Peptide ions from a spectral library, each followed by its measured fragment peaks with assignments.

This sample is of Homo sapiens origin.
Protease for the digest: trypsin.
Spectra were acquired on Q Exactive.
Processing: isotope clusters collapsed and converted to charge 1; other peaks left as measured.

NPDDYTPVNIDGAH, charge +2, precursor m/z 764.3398
(150.058, 5);
(156.076, 25) "y1";
(175.119, 6);
(184.107, 5) "a2";
(195.077, 9) "b2-NH3";
(197.128, 5) "int. PV";
(211.108, 6);
(212.104, 6) "b2";
(215.139, 9);
(228.134, 29) "int. NI";
(249.126, 6);
(260.198, 5);
(284.135, 15) "y3";
(328.114, 17) "int. PDD";
(399.165, 9) "y4";
(425.132, 8) "b4-NH3";
(471.231, 6);
(559.291, 5);
(560.198, 8);
(576.768, 5);
(605.224, 6) "b5";
(606.336, 5);
(626.290, 17) "y6";
(670.370, 8);
(753.182, 5);
(804.408, 7) "y8-H2O";
(821.455, 20);
(822.413, 100) "y8";
(852.423, 6);
(894.456, 6);
(905.457, 7) "y9-H2O";
(908.462, 8);
(923.458, 20) "y9";
(959.010, 7);
(1022.028, 7);
(1032.028, 26);
(1032.516, 14);
(1058.570, 26);
(1059.588, 9);
(1424.386, 6)
Confidence: 99%

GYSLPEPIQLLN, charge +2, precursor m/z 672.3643
(175.118, 7);
(183.148, 21) "int. LP-CO";
(193.096, 48) "a2";
(197.128, 8);
(199.106, 7) "int. PE-CO";
(199.180, 7);
(201.122, 25) "int. SL";
(211.143, 9) "int. LP";
(214.154, 6) "int. IQ-CO";
(221.091, 40) "b2";
(227.102, 37) "int. PE";
(229.118, 20) "y2-NH3";
(242.149, 29) "int. IQ";
(246.144, 28) "y2";
(288.202, 6);
(290.113, 100) "b3-H2O";
(308.123, 77) "b3";
(324.153, 9) "int. PEP";
(339.201, 68) "int. PIQ";
(355.234, 16) "int. IQL";
(358.174, 8);
(375.199, 15);
(403.195, 28) "b4-H2O";
(430.243, 16);
(437.239, 8) "int. LPEP";
(452.286, 58) "int. PIQL";
(464.764, 6);
(565.295, 27) "int. PEPIQ";
(565.372, 21) "int. PIQLL";
(616.331, 8);
(678.381, 53) "int. PEPIQL";
(695.417, 17);
(697.425, 28) "y6";
(741.393, 16);
(778.451, 9);
(782.460, 6);
(791.465, 30);
(923.517, 32) "y8";
(985.488, 8) "b9";
(1098.593, 7)
Confidence: 99%

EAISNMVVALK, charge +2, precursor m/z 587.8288
(147.113, 12) "y1";
(155.081, 9);
(157.133, 2);
(173.091, 21) "a2";
(173.128, 3) "int. IS-CO";
(183.076, 14) "b2-H2O";
(184.071, 2) "int. SN-H2O";
(201.086, 34) "b2";
(201.122, 3) "int. IS";
(202.082, 8) "int. SN";
(260.197, 11) "y2";
(268.165, 9);
(270.179, 2) "int. VVA";
(296.158, 10) "b3-H2O";
(314.167, 5) "b3";
(331.233, 25) "y3";
(333.123, 7) "int. SNM";
(345.159, 3) "int. NMV";
(383.192, 3) "b4-H2O";
(415.161, 2);
(430.302, 19) "y4";
(432.192, 7) "int. SNMV";
(444.225, 2) "int. NMVV";
(450.133, 1);
(498.227, 2);
(515.261, 2);
(529.368, 19) "y5";
(531.262, 6);
(577.940, 2);
(590.010, 2);
(602.298, 7);
(628.275, 12) "b6-H2O";
(660.408, 19) "y6";
(716.372, 2);
(764.839, 2);
(774.452, 32) "y7";
(843.480, 2) "y8-H2O";
(844.465, 7) "y8-NH3";
(861.484, 100) "y8";
(974.567, 22) "y9"
Confidence: 99%

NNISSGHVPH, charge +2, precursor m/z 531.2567
(147.112, 7);
(155.081, 25);
(156.076, 33) "y1";
(157.133, 6);
(173.127, 4);
(175.118, 5);
(184.070, 17);
(185.127, 7);
(186.121, 3);
(195.038, 4);
(200.138, 4);
(212.065, 20) "b2-NH3";
(229.092, 63) "b2";
(234.145, 15);
(235.118, 19) "y2-H2O";
(237.134, 4);
(244.166, 3);
(253.129, 45) "y2";
(255.145, 6);
(277.155, 6);
(296.440, 3);
(340.150, 3);
(342.177, 13) "b3";
(347.229, 7);
(352.198, 4) "y3";
(369.151, 19) "int. SSGH";
(381.187, 6) "int. SGHV";
(440.223, 18);
(468.219, 49);
(581.309, 6);
(633.308, 7) "y6";
(661.117, 4);
(710.318, 4) "b7";
(720.338, 44) "y7";
(810.368, 42);
(833.414, 4);
(907.424, 100);
(913.911, 4);
(946.439, 6);
(1044.494, 19)
Confidence: 90%